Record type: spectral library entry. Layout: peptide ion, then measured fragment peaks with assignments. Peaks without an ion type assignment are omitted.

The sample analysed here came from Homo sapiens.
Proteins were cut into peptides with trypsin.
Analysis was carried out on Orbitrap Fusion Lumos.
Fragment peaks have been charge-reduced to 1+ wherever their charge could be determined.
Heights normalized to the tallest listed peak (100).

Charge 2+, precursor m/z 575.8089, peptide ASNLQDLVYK
    129.102(26.42%) = y1-18
    130.086(2.66%) = y1-17
    131.082(12.79%) = a2
    136.076(69.30%) = immonium Y
    147.113(22.13%) = y1
    159.076(23.11%) = b2
    273.119(24.83%) = b3
    310.176(38.83%) = y2
    409.243(4.67%) = y3
    567.292(8.73%) = precursor-17^2+
    637.355(40.80%) = y5
    748.384(17.91%) = y6-17
    765.414(100.00%) = y6
    878.497(69.77%) = y7
    975.512(6.74%) = y8-17
    992.544(42.95%) = y8
ID confidence: near certain

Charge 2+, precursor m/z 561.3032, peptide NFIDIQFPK
    120.080(13.77%) = immonium F
    129.102(5.24%) = y1-18
    234.124(63.57%) = a2
    244.165(22.09%) = y2
    262.118(22.66%) = b2
    375.203(8.67%) = b3
    391.234(8.40%) = y3
    519.289(6.45%) = y4
    632.377(7.06%) = y5
    747.404(81.98%) = y6
    860.484(100.00%) = y7
ID confidence: near certain

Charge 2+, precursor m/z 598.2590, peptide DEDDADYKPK
    129.102(15.89%) = y1-18
    147.112(3.01%) = y1
    217.081(31.81%) = a2
    244.165(26.17%) = y2
    245.076(36.28%) = b2
    302.097(4.30%) = internal-DDA
    342.093(2.66%) = b3-18
    360.103(5.76%) = b3
    475.129(5.37%) = b4
    531.740(12.93%) = y9-18^2+
    535.325(11.99%) = y4
    650.351(16.20%) = y5
    661.190(4.60%) = b6
    721.386(17.19%) = y6
    836.414(19.54%) = y7
    951.439(62.99%) = y8
    1195.501(100.00%) = precursor
ID confidence: near certain